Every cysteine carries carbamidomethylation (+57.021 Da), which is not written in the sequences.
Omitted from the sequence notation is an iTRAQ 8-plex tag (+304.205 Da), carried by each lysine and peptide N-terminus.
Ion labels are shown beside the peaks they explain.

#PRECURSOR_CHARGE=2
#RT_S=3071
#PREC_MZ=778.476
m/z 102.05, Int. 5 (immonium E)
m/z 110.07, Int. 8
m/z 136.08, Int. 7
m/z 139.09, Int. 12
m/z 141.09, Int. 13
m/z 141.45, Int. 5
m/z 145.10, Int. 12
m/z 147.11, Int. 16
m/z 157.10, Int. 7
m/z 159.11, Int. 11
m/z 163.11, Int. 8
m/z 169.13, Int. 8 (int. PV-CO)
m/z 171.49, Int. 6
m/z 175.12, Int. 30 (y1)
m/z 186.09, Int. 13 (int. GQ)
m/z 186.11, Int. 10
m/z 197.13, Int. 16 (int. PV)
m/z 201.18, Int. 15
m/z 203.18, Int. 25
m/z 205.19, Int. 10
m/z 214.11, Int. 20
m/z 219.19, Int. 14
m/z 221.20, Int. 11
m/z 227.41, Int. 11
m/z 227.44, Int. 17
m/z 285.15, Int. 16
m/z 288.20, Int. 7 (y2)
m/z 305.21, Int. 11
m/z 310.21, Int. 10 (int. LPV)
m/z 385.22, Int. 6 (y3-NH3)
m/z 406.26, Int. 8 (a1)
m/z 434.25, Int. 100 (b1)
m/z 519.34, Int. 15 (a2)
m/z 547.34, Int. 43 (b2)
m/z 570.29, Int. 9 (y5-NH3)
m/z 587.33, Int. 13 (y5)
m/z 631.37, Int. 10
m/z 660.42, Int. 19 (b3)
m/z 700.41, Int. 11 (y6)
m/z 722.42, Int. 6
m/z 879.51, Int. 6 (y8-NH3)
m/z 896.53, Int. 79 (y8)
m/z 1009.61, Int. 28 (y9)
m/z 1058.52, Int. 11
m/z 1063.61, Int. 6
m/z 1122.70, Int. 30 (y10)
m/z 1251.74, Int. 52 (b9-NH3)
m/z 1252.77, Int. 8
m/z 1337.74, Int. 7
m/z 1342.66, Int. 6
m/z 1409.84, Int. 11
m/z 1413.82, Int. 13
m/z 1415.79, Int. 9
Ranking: {"ELLPVIGQNLR": "99%"}
PTMs: only the fixed ones
Elemental formula: C63[13C]7H122N19[15N]O19
Share of listed intensity explained: 59%
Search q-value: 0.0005

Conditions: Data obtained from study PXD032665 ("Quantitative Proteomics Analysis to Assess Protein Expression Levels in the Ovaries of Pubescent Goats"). Organism(s): Capra hircus. Recorded for this sample: strain: Anhui white goat; material: ovary; itraq mix: prepubertal and pubertal ovaries. Proteins were cut into peptides with trypsin. For these measurements the instrument was Q Exactive HF.